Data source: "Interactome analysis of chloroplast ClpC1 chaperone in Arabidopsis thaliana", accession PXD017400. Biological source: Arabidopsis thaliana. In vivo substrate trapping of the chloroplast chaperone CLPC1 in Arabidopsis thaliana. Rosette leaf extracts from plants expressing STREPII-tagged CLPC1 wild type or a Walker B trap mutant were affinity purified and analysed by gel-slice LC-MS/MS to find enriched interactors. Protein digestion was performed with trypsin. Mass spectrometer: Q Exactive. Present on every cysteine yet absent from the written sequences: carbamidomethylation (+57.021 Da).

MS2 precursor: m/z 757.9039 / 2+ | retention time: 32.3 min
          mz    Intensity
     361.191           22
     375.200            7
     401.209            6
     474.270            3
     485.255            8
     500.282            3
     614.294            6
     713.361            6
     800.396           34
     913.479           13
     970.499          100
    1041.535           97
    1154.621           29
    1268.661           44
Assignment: VFNLAGLSVEYFR
Confidence in the match: 99%
Calculated mass: 1513.7929 Da | Precursor error: +0.2 ppm | Bond coverage: 9 of 12 | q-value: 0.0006 | Precursor neutral mass: 1513.793 Da | Order taken from the database: V1-F2, Y11-R13
Fragment matches: 361.19 [b3], 375.20 [int(FNL)], 474.27 [b4], 485.26 [y3], 614.29 [y4], 713.36 [y5], 800.40 [y6], 913.48 [y7], 970.50 [y8], 1041.54 [y9], 1154.62 [y10], 1268.66 [y11]